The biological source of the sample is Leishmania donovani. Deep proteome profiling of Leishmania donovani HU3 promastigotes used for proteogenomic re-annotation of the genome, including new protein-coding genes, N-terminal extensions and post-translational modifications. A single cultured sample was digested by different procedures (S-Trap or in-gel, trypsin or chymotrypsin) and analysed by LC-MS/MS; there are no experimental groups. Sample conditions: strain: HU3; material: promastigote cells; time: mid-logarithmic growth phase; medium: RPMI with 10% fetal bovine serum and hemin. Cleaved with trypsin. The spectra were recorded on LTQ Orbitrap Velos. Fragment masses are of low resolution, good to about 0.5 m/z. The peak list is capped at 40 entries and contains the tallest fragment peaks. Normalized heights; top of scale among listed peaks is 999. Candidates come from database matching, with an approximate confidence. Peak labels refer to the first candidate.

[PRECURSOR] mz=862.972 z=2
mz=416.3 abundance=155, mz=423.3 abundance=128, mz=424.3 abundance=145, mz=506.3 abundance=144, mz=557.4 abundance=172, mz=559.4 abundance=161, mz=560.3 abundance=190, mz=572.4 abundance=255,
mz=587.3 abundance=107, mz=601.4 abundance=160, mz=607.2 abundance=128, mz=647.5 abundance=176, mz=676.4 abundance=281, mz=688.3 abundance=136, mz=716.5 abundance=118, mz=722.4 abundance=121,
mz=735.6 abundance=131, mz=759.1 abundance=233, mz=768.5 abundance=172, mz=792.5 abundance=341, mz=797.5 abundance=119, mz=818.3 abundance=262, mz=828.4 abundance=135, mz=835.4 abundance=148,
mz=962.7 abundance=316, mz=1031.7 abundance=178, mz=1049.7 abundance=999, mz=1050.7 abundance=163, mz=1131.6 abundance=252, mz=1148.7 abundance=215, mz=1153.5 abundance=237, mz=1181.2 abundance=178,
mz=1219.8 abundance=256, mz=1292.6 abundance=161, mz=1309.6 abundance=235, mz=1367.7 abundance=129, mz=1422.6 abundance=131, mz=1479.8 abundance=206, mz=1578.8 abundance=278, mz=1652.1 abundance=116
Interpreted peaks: y4 416.3, y6 572.4, y7 735.6, y9 962.7, y10 1049.7, y11 1148.7, y12 1219.8, b5 506.3, b7 676.4, b11 1153.5, b13 1309.6, b15 1479.8, b16 1578.8, y10-H2O 1031.7, y11-NH3 1131.6, y12-H2O^2 601.4, b6-H2O 559.4, b6-NH3 560.3, b13-NH3 1292.6, y10 iso1 1050.7
Proposed sequence: AAYAEAVSLNYGVGIVK
Confidence: near certain
PTMs: none; Molecular formula: C79H125N19O24; Calculated monoisotopic mass: 1723.9145 Da; Species: Leishmania donovani; Neutral mass: 1723.929 Da